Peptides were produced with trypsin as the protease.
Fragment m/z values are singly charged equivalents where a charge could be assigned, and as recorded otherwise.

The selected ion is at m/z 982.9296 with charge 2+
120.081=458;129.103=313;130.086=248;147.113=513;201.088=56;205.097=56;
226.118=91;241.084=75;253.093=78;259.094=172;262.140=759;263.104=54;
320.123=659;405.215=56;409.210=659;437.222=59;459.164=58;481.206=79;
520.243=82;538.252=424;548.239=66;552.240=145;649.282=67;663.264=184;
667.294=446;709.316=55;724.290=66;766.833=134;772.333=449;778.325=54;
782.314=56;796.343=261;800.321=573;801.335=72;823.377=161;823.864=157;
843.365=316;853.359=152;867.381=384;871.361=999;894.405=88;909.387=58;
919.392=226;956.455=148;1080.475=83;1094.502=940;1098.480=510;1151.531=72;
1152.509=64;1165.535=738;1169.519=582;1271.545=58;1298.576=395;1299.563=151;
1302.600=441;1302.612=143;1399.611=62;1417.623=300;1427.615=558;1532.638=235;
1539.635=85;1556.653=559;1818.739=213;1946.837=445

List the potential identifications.
FGDLDDHALNAEEEFDK (0.99)

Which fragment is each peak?
147.113: y1, 262.140: y2, 409.210: y3, 538.252: y4, 667.294: y5, 796.343: y6, 867.381: y7, 1094.502: y9, 1165.535: y10, 1302.600: y11, 1417.623: y12, 709.316: y12²⁺, 1532.638: y13, 766.833: y13²⁺, 823.377: y14²⁺, 909.387: y16²⁺, 205.097: b2, 320.123: b3, 548.239: b5, 663.264: b6, 800.321: b7, 871.361: b8, 1098.480: b10, 1169.519: b11, 1298.576: b12, 1427.615: b13, 1556.653: b14, 1818.739: b16, 129.103: y1-H2O, 130.086: y1-NH3, 520.243: y4-H2O, 649.282: y5-H2O, 778.325: y6-H2O, 1399.611: y12-H2O, 782.314: b7-H2O, 853.359: b8-H2O, 1080.475: b10-H2O, 1151.531: b11-H2O, 1152.509: b11-NH3, 1539.635: b14-NH3, 843.365: b15-H2O²⁺, 772.333: a7, 201.088: internal AE, 241.084: internal EE-H2O, 253.093: internal DH, 259.094: internal EE, 263.104: internal FD, 481.206: internal LDDH, 120.081: imm F

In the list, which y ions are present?
y1, y2, y3, y4, y5, y6, y7, y9, y10, y11, y12, y13, y14 and y16.

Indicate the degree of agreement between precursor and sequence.
m/z calculated: 982.9291. Resulting error: +0.6 ppm.